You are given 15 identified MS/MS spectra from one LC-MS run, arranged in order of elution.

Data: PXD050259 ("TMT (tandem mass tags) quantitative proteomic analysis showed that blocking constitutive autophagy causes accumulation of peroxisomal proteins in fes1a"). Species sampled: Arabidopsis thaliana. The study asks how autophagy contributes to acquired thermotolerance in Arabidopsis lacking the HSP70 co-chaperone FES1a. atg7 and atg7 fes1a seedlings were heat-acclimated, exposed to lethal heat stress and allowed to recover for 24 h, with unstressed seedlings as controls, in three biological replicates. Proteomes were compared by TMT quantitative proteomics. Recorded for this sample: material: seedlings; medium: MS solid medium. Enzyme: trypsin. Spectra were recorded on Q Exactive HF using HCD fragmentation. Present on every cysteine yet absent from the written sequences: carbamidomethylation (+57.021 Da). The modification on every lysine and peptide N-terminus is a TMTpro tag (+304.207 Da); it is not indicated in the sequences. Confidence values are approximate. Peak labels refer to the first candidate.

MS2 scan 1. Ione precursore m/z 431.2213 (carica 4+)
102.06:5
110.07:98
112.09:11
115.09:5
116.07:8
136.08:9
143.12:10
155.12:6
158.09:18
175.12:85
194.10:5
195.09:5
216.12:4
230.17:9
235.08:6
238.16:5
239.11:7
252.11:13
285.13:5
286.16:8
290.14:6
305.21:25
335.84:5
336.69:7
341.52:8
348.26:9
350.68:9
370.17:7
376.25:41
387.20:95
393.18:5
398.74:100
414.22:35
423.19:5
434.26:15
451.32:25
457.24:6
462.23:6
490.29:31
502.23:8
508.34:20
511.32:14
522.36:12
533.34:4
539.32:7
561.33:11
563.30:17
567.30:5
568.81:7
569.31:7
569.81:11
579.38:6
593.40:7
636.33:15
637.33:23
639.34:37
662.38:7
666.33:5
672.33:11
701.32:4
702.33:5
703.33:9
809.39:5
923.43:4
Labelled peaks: y1 = 175.12, y2 = 290.14, y3 = 387.20, y3^2 = 194.10, y4 = 502.23, y6 = 672.33, y7 = 809.39, y8 = 923.43, b1 = 376.25, b2 = 490.29, b3 = 561.33, b4 = 662.38, b6^2 = 457.24, y1-NH3 = 158.09, y3-NH3 = 370.17, a1 = 348.26, a3 = 533.34, internal HG = 195.09, internal TH = 239.11, internal HN = 252.11, internal HGLD = 423.19, imm. H = 110.07, imm. R-NH3 = 112.09, cleaved tag = 305.21
Leading candidate: ANATHNHGLDPDR (confident)
Elemental formula: C65[13C]7H113N23[15N]2O24 | Order not shown by the fragments: G8-L9

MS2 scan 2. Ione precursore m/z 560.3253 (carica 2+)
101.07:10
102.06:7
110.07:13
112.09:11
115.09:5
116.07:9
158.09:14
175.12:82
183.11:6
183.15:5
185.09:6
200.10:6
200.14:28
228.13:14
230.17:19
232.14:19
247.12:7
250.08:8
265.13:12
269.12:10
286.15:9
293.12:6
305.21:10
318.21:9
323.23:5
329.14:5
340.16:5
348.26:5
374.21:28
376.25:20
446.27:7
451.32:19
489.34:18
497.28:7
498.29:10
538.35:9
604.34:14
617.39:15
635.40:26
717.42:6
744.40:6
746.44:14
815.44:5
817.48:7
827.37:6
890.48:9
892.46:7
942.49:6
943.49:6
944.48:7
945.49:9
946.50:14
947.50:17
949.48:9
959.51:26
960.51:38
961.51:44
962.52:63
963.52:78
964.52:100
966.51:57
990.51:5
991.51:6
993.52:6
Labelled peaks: y1 = 175.12, y3 = 374.21, y6 = 744.40, b1 = 376.25, b2 = 489.34, b3 = 617.39, b4 = 746.44, b5 = 817.48, y1-NH3 = 158.09, y2-NH3 = 286.15, a1 = 348.26, internal QEA = 329.14, imm. Q = 101.07, imm. E = 102.06, imm. R-NH3 = 112.09, cleaved tag = 305.21
Leading candidate: AIQEAQR (confident)
Elemental formula: C41[13C]7H83N13[15N]2O15 | Order not shown by the fragments: none

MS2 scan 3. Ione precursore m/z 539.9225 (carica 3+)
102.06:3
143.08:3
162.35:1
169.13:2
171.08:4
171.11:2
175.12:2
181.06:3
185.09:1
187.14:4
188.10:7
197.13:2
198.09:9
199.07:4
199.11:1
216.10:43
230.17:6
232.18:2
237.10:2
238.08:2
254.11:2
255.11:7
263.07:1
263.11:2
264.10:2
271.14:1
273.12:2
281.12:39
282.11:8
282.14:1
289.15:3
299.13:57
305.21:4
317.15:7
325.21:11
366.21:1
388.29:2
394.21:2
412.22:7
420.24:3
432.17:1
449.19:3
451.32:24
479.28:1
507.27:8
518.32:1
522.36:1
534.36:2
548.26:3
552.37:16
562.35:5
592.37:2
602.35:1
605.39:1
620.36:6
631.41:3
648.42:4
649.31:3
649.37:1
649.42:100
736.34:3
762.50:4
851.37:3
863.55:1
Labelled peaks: y1 = 175.12, y3 = 449.19, y4 = 548.26, y5 = 649.31, y6 = 736.34, y7 = 851.37, b1 = 420.24, b2 = 507.27, b3 = 620.36, y3-NH3 = 432.17, b3-H2O = 602.35, a2 = 479.28, a3 = 592.37, cleaved tag = 305.21
Leading candidate: DSIM[+15.9949]DSTVNCR (fairly confident)
Elemental formula: C57[13C]7H109N17[15N]2O25S2 | Order not shown by the fragments: N9-C10

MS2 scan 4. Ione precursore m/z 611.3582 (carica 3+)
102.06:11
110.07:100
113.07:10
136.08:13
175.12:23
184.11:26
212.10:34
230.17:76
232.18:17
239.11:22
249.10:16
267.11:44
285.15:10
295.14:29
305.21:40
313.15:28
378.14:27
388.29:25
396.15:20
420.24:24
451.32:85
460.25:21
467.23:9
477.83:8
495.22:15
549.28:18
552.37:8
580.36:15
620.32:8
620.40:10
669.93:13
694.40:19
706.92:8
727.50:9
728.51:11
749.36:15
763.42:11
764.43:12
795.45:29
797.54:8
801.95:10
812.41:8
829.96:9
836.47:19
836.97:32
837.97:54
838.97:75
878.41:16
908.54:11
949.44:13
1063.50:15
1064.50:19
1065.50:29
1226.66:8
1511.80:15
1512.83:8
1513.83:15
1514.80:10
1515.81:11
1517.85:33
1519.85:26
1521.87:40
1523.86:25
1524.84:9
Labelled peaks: y1 = 451.32, y3^2 = 477.83, y7^2 = 706.92, b1 = 420.24, b2 = 549.28, b3 = 620.32, b4 = 749.36, b5 = 878.41, b6 = 949.44, imm. E = 102.06, cleaved tag = 305.21
Leading candidate: DEAEEAKK (fairly confident)
Elemental formula: C61[13C]21H137N13[15N]6O26 | Order not shown by the fragments: none

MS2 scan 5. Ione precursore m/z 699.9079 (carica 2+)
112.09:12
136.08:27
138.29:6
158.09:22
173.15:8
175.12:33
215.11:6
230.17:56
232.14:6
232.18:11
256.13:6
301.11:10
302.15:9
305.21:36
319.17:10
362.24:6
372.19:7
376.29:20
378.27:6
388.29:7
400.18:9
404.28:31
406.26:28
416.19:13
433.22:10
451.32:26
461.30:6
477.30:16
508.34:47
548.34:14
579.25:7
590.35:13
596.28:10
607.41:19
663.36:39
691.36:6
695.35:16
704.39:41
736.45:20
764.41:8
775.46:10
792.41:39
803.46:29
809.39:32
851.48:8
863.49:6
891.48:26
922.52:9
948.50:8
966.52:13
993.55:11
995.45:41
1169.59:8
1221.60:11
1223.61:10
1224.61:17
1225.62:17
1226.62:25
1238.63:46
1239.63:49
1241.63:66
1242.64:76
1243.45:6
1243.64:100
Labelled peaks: y1 = 451.32, y2 = 508.34, y3 = 607.41, y4 = 736.45, y5 = 851.48, y6 = 922.52, y7 = 993.55, b1 = 406.26, b2 = 477.30, b3 = 548.34, b4 = 663.36, b5 = 792.41, b6 = 891.48, b7 = 948.50, a1 = 378.27, a5 = 764.41, cleaved tag = 305.21
Leading candidate: TAADEVGK (confident)
Elemental formula: C48[13C]14H105N11[15N]4O20 | Order not shown by the fragments: none
Likely also present: VGENVYNSGR, 2+, precursor 699.87. Ions: y1 = 175.12, y2 = 232.14, y3 = 319.17, y4 = 433.22, b2 = 461.30, b3 = 590.35, y5 = 596.28, y6 = 695.35, b4 = 704.39, b5 = 803.46, y7 = 809.39, b6 = 966.52, y9 = 995.45, b9 = 1224.61

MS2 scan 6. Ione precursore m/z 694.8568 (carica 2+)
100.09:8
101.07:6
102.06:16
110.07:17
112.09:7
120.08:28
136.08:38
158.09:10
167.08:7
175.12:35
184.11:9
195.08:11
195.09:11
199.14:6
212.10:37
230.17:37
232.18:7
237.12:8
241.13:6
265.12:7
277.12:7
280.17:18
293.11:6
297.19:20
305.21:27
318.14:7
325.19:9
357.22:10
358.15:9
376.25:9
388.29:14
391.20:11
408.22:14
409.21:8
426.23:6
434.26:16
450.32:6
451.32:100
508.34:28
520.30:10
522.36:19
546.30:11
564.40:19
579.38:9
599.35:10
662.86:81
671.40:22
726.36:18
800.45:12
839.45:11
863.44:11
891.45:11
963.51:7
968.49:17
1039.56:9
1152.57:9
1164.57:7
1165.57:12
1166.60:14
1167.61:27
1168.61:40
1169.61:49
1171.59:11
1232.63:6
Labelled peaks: y1 = 175.12, b1 = 434.26, b3 = 726.36, b4 = 839.45, b5 = 968.49, y1-NH3 = 158.09, y3-CH4SO = 357.22, y5-CH4SO = 599.35, y7-CH4SO = 891.45, precursor-CH4SO^2 = 662.86, imm. E = 102.06, imm. R-NH3 = 112.09, imm. Y = 136.08, cleaved tag = 305.21
Leading candidate: EYELEVM[+15.9949]R (fairly confident)
Elemental formula: C54[13C]7H98N12[15N]2O20S | Order not shown by the fragments: Y2-E3, V6-M7

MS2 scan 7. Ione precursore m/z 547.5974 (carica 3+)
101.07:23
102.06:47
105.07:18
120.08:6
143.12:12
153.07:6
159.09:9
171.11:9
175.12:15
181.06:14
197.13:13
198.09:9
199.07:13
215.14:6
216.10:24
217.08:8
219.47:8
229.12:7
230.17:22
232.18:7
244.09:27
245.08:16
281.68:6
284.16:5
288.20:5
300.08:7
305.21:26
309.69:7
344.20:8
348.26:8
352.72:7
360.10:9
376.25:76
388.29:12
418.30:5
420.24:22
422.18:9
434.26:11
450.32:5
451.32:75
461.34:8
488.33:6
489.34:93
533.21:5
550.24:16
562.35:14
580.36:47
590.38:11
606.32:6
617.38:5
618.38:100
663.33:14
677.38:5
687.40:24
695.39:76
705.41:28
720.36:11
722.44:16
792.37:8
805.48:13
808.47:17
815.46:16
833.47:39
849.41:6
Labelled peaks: y1 = 175.12, y3 = 422.18, y4 = 550.24, y5 = 663.33, y6 = 792.37, b1 = 420.24, b2 = 606.32, b3 = 720.36, b4 = 849.41, y4-NH3 = 533.21, imm. Q = 101.07, imm. E = 102.06, imm. W = 159.09, cleaved tag = 305.21
Leading candidate: DWNEELQSCR (fairly confident)
Elemental formula: C62[13C]7H106N18[15N]2O24S | Order not shown by the fragments: S8-C9

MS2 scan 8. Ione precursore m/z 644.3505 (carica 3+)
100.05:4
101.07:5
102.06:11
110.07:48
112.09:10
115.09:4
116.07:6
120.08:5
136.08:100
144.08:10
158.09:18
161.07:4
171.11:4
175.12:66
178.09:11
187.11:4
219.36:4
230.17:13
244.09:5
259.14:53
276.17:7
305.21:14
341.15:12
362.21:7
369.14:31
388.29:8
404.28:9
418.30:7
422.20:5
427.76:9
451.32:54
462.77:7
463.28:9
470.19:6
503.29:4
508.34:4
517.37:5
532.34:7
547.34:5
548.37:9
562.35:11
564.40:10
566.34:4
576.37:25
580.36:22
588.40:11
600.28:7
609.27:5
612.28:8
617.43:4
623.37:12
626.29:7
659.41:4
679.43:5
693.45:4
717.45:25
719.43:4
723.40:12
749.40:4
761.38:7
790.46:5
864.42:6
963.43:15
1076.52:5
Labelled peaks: y1 = 451.32, y2 = 564.40, y3 = 693.45, b1 = 418.30, b2 = 547.34, b4 = 749.40, b5 = 864.42, imm. E = 102.06, cleaved tag = 305.21
Leading candidate: IESDDTSSVEIK (fairly confident)
Elemental formula: C70[13C]14H141N15[15N]4O31 | Order not shown by the fragments: S3-D4, T6-V9

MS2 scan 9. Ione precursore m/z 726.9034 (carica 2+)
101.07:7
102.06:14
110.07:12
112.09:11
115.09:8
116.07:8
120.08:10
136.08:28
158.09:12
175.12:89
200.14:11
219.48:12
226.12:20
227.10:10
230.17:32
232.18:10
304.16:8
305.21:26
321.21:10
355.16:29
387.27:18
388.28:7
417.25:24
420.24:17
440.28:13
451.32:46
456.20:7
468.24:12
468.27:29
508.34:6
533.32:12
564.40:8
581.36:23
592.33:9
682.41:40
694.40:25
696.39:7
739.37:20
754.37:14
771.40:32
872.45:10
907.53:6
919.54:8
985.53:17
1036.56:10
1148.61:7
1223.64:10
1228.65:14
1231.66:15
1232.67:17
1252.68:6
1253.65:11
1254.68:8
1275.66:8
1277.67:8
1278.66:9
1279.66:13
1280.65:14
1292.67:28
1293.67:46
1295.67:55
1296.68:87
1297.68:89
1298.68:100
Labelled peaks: y1 = 175.12, y2 = 304.16, y3 = 417.25, y6 = 771.40, y7 = 872.45, y8 = 985.53, b1 = 468.27, b2 = 581.36, b3 = 682.41, b5 = 907.53, b6 = 1036.56, y1-NH3 = 158.09, y6-NH3 = 754.37, a1 = 440.28, internal PQE = 355.16, internal PQEI = 468.24, imm. Q = 101.07, imm. E = 102.06, imm. R-NH3 = 112.09, imm. Y = 136.08, cleaved tag = 305.21
Leading candidate: YLTPQEIER (confident)
Elemental formula: C59[13C]7H106N14[15N]2O20 | Organism: Arabidopsis thaliana | Order not shown by the fragments: P4-Q5

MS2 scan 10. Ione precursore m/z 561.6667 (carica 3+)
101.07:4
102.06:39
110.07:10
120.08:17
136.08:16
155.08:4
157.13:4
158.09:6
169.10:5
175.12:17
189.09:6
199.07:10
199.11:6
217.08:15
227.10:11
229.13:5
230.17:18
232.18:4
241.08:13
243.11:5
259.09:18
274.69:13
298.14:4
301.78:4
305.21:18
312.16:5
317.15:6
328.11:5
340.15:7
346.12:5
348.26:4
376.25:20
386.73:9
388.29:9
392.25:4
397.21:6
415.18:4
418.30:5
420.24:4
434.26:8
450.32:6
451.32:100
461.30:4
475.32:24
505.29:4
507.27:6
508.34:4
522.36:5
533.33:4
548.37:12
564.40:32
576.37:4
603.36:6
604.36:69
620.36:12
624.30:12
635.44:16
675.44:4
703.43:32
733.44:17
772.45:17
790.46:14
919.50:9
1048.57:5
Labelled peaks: y1 = 451.32, y2 = 564.40, y3 = 635.44, b1 = 376.25, b2 = 475.32, b3 = 604.36, b4 = 703.43, b5 = 790.46, b6 = 919.50, b5-H2O = 772.45, a1 = 348.26, a3 = 576.37, a4 = 675.44, internal SE-CO = 189.09, internal SE-H2O = 199.07, internal SE = 217.08, internal EE-H2O = 241.08, internal EE = 259.09, internal SEE-H2O = 328.11, internal SEE = 346.12, imm. E = 102.06, cleaved tag = 305.21
Leading candidate: AVEVSEEAIK (confident)
Elemental formula: C62[13C]14H129N13[15N]4O24 | Order not shown by the fragments: none

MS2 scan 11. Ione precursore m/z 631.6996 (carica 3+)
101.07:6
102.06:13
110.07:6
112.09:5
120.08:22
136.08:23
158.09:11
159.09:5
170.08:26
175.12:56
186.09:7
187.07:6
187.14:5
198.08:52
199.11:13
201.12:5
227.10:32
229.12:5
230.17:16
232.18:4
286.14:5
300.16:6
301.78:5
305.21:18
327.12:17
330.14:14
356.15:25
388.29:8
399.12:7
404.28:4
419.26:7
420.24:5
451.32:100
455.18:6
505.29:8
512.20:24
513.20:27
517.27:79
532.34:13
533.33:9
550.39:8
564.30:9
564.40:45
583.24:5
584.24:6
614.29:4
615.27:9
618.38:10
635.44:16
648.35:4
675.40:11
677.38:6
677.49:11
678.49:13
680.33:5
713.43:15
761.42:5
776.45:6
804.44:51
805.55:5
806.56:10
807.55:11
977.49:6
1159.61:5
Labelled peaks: y1 = 451.32, y2 = 564.40, y3 = 635.44, b2 = 505.29, b3 = 618.38, b4 = 675.40, b5 = 804.44, a5 = 776.45, internal ELG = 300.16, internal EPE = 356.15, imm. E = 102.06, cleaved tag = 305.21
Leading candidate: AELGEPEEVAIK (confident)
Elemental formula: C72[13C]14H143N15[15N]4O27 | Order not shown by the fragments: A1-E2, P6-V9

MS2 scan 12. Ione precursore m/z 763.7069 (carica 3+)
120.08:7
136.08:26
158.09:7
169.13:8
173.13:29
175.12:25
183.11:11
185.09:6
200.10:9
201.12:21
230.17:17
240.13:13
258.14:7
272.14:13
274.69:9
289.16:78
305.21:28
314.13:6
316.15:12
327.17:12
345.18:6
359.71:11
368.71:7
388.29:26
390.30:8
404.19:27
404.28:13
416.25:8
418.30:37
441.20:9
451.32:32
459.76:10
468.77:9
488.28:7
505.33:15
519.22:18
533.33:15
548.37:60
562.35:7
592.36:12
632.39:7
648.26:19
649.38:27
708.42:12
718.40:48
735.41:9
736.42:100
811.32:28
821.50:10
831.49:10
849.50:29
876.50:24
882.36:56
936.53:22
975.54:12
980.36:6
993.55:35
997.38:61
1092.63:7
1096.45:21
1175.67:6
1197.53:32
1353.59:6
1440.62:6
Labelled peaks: y1 = 175.12, y2 = 289.16, y3 = 404.19, y4 = 519.22, y5 = 648.26, y6 = 811.32, y7 = 882.36, y8 = 997.38, y9 = 1096.45, y12 = 1353.59, y13 = 1440.62, b1 = 418.30, b2 = 505.33, b3 = 592.36, b4 = 649.38, b5 = 736.42, b6 = 849.50, b7 = 936.53, b8 = 993.55, b9 = 1092.63, y1-NH3 = 158.09, y2-NH3 = 272.14, y8-NH3 = 980.36, b5-H2O = 718.40, b6-H2O = 831.49, b8-H2O = 975.54, b10-H2O = 1175.67, a1 = 390.30, a5 = 708.42, a6 = 821.50, internal SI-CO = 173.13, internal SI-H2O = 183.11, internal SI = 201.12, internal GSI-H2O = 240.13, internal GSI = 258.14, internal TVD = 316.15, internal SGSI = 345.18, imm. Y = 136.08, cleaved tag = 305.21
Leading candidate: ISSGSISGVTVDAYEDDNR (confident)
Elemental formula: C89[13C]7H154N24[15N]2O38 | Organism: Arabidopsis thaliana | Order not shown by the fragments: none

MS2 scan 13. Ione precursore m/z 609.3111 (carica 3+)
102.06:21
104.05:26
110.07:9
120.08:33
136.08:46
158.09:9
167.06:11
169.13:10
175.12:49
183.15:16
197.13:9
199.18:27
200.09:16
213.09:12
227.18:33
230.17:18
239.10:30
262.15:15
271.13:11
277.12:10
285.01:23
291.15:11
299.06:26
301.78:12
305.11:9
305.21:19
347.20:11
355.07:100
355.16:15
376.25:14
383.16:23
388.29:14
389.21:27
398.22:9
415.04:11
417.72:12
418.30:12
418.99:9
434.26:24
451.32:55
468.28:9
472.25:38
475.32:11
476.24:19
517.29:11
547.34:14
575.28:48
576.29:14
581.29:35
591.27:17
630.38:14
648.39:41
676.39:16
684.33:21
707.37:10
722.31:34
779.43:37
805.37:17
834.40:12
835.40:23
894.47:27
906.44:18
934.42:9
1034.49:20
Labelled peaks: y1 = 175.12, y2 = 262.15, y5 = 575.28, y7 = 805.37, y8 = 934.42, b1 = 418.30, b2 = 547.34, b3 = 648.39, b4 = 779.43, y1-NH3 = 158.09, b3-H2O = 630.38, imm. E = 102.06, imm. M = 104.05, cleaved tag = 305.21
Leading candidate: LETMIETEPSESR (confident)
Elemental formula: C70[13C]7H129N17[15N]2O29S | Order not shown by the fragments: T7-E8, P9-E11

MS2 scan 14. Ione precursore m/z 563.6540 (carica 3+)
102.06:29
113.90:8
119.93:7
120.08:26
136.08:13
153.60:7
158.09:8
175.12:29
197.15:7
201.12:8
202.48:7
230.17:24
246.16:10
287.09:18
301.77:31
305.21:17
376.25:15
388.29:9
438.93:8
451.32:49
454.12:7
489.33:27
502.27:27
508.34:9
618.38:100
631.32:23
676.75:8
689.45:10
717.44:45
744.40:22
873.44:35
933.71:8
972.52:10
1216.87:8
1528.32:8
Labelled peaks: y1 = 175.12, y2 = 246.16, y4 = 502.27, y5 = 631.32, y6 = 744.40, y7 = 873.44, b1 = 376.25, b2 = 489.33, b3 = 618.38, b4 = 717.44, y1-NH3 = 158.09, a4 = 689.45, imm. E = 102.06, cleaved tag = 305.21
Leading candidate: ALEVVELEQQAR (confident)
Elemental formula: C67[13C]7H126N18[15N]2O24 | Order not shown by the fragments: none

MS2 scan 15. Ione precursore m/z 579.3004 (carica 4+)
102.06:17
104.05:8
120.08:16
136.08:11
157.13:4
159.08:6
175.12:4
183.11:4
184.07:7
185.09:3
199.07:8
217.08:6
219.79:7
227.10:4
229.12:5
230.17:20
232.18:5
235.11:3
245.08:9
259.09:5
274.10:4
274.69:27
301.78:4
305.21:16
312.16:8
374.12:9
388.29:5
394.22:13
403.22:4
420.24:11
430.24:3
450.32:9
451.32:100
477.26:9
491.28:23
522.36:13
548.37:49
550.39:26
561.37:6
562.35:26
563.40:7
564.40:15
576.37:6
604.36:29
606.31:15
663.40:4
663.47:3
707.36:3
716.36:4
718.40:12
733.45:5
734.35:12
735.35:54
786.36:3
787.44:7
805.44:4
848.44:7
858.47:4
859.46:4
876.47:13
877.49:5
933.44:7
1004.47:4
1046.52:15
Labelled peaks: y1 = 451.32, y2 = 548.37, y2^2 = 274.69, y3 = 663.40, b1 = 420.24, b2 = 491.28, b3 = 604.36, b4 = 718.40, b5 = 805.44, b6 = 876.47, b6-H2O = 858.47, a3 = 576.37, internal SAD = 274.10, internal DEE = 374.12, imm. E = 102.06, imm. M = 104.05, cleaved tag = 305.21
Leading candidate: DALNSAIDEEMSADPK (confident)
Elemental formula: C85[13C]14H162N20[15N]4O36S | Order not shown by the fragments: I7-A13